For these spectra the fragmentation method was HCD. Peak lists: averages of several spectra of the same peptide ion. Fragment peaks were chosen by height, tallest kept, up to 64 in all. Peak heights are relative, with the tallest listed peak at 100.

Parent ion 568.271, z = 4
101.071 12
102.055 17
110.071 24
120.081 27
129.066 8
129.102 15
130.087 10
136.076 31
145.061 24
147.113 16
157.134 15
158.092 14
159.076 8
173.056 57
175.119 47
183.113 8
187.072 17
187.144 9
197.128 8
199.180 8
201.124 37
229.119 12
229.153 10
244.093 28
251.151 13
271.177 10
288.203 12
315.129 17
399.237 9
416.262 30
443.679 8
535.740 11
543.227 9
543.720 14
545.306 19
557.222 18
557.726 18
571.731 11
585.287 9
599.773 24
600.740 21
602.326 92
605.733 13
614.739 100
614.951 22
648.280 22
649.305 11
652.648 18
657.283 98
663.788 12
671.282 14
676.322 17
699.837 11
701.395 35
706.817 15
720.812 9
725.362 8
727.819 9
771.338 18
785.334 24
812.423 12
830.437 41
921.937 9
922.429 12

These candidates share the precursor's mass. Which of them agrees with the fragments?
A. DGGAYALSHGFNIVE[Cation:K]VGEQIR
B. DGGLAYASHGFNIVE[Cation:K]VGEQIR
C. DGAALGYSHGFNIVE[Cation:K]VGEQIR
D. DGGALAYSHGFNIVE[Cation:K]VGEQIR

(C)

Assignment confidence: 99%
Peaks accounted for: imm Q at 101.071, imm E at 102.055, imm H at 110.071, imm F at 120.081, int. GA at 129.066, imm Y at 136.076, a2 at 145.061, y1-NH3 at 158.092, int. GE-CO at 159.076, b2 at 173.056, y1 at 175.119, int. GE at 187.072, b3 at 244.093, y2-NH3 at 271.177, y2 at 288.203, b4 at 315.129, y3-NH3 at 399.237, y3 at 416.262, y4 at 545.306, y5 at 602.326, y16(3+) at 614.951, y17(3+) at 652.648, y18(3+) at 676.322, y12(2+) at 699.837, y6 at 701.395, b15(2+) at 785.334, y16(2+) at 921.937, y16(2+)+i at 922.429